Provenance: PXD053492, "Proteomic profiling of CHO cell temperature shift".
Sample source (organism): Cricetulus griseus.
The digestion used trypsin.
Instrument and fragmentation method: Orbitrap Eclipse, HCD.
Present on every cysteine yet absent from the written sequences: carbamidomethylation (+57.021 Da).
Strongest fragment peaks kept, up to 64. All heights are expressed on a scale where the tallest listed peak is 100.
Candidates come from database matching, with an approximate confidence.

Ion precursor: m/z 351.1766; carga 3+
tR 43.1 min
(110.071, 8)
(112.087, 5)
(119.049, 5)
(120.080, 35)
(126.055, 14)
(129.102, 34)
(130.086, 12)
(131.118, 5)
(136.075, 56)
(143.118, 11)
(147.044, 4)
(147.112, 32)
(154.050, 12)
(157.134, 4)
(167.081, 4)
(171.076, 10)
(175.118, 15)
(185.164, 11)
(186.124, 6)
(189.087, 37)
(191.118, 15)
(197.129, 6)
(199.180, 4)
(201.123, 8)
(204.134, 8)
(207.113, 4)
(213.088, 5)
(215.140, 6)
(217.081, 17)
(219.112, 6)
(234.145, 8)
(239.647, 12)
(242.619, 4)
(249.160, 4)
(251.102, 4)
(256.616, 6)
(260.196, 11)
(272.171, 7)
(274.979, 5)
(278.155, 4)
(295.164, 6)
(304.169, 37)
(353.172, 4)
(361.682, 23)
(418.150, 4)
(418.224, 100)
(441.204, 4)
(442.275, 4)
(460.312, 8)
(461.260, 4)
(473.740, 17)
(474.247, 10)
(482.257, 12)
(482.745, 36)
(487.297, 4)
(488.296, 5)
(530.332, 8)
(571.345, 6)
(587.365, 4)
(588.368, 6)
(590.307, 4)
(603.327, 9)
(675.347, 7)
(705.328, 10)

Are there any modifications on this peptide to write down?
No.

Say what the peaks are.
175.118	y1
239.647	y3^2+
304.169	y4^2+
361.682	y5^2+
418.224	y6^2+
482.745	y7^2+
217.081	b2
461.260	y3-NH3
590.307	y4-NH3
295.164	y4-H2O^2+
705.328	y5-NH3
353.172	y5-NH3^2+
473.740	y7-H2O^2+
189.087	a2
112.087	immonium R-NH3
120.080	immonium F

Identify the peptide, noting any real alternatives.
1. SELDEFRR 0.99

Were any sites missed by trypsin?
Missed cleavages: 1; C-terminal to R7.

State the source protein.
Centrosomal protein of 55 kDa (A0A8C2M3T8), residues 259 to 266; number of other genes with the same peptide: 1.

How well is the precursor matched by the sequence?
The calculated m/z is 351.1771, so the error is -1.4 ppm.